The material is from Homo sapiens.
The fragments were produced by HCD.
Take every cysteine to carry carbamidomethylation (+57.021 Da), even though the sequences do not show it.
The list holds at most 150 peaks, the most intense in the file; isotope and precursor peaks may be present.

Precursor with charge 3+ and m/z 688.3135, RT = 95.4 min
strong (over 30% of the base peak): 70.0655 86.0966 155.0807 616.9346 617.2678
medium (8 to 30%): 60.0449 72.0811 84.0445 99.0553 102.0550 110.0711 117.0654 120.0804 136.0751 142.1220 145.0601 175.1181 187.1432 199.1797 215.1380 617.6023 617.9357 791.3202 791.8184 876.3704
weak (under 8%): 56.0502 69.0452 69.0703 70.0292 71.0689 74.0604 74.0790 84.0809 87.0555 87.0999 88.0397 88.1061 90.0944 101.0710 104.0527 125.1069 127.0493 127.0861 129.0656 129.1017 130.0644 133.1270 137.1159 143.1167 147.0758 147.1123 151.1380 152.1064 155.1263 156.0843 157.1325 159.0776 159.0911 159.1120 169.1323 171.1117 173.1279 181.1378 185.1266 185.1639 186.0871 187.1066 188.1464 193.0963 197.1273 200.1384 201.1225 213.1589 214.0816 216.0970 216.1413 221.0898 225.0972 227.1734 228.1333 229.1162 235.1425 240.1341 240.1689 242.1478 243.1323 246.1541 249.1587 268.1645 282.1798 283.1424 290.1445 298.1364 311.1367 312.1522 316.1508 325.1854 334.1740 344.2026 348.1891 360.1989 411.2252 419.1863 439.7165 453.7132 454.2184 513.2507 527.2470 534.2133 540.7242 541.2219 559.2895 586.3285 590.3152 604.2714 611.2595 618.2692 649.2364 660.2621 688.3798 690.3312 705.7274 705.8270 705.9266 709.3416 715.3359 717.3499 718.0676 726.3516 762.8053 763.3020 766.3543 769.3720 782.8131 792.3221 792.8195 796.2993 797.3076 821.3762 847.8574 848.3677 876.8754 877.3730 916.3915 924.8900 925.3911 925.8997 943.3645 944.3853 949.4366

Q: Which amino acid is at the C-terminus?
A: R, that is, arginine.

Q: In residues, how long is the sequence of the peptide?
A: It has 18 residues.

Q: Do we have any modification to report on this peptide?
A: No, none.

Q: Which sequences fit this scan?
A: LTPGIGGMQQHFFDDEDR [very strong]

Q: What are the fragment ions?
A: y1 at 175.1181, y2 at 290.1445, y3 at 419.1863, y4 at 534.2133, y5 at 649.2364, y6 at 796.2993, y7 at 943.3645, y8^2+ at 540.7242, y12^2+ at 762.8053, y13^2+ at 791.3202, y14^2+ at 847.8574, y15^2+ at 876.3704, y16^2+ at 924.8900, y16^3+ at 616.9346, b2 at 215.1380, y10-17^2+ at 660.2621, y13-17^2+ at 782.8131, y16-17^2+ at 916.3915, b2-18 at 197.1273, a2 at 187.1432, int(PG-28) at 127.0861, int(GI-28) at 143.1167, int(PG) at 155.0807, int(GI) at 171.1117, int(GIG) at 228.1333, int(PGI) at 268.1645, int(PGIG) at 325.1854, imm. P at 70.0655, imm. T at 74.0604, imm. E-18 at 84.0445, imm. L/I at 86.0966, imm. D at 88.0397, imm. Q at 101.0710, imm. E at 102.0550, imm. M at 104.0527, imm. H at 110.0711, imm. F at 120.0804, imm. P M+1 at 71.0689, imm. L/I M+1 at 87.0999, int(PG) M+1 at 156.0843, a2 M+1 at 188.1464, b2 M+1 at 216.1413, y8^2+ M+1 at 541.2219, y16^3+ M+1 at 617.2678, y16^3+ M+2 at 617.6023, y16^3+ M+3 at 617.9357, y12^2+ M+1 at 763.3020, y13^2+ M+1 at 791.8184, y13^2+ M+2 at 792.3221, y13^2+ M+3 at 792.8195, y6 M+1 at 797.3076, y15^2+ M+1 at 876.8754, y15^2+ M+2 at 877.3730, y16^2+ M+1 at 925.3911, y16^2+ M+2 at 925.8997